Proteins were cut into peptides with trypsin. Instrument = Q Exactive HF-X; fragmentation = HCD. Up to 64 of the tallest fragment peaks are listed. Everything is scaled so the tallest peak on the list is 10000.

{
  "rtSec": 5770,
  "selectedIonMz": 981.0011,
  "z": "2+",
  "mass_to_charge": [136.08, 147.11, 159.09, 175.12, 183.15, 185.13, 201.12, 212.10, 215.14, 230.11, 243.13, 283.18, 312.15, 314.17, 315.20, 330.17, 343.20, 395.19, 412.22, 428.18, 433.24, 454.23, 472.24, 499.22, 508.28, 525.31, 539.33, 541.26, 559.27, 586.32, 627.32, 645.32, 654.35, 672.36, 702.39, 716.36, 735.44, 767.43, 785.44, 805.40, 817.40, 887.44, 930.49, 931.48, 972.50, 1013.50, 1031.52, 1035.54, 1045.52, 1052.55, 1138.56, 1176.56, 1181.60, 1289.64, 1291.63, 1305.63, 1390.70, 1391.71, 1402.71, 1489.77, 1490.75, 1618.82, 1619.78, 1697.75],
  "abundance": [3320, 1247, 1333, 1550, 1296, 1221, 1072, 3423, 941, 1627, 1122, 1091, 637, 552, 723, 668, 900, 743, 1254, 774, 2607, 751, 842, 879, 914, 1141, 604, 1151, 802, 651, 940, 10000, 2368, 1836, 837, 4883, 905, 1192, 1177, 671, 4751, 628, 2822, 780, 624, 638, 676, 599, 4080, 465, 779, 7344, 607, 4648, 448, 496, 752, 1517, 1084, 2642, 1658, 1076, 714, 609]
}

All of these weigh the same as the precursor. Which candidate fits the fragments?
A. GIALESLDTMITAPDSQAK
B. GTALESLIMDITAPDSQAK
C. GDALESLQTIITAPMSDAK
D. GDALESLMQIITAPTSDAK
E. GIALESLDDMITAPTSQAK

Candidate B: GTALESLIMDITAPDSQAK. The matched b and y ions number 8 for A, 19 for B, 1 for C, 1 for D and 4 for E.

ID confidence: 0.99
Fragment matches:
147.11  y1
185.13  int(AL)
201.12  y2-NH3
212.10  b3-H2O
215.14  int(IT)
230.11  b3
243.13  int(LE)
312.15  int(LES-H2O)
314.17  int(ALE)
315.20  a4
330.17  int(LES)
343.20  b4
428.18  int(PDSQ)
433.24  y4
454.23  b5-H2O
472.24  b5
499.22  int(PDSQA)
541.26  b6-H2O
559.27  b6
645.32  y6
654.35  b7-H2O
672.36  b7
716.36  y7
767.43  b8-H2O
785.44  b8
817.40  y8
930.49  y9
1013.50  b10-H2O
1031.52  b10
1045.52  y10
1176.56  y11
1289.64  y12
1402.71  y13
1489.77  y14
1618.82  y15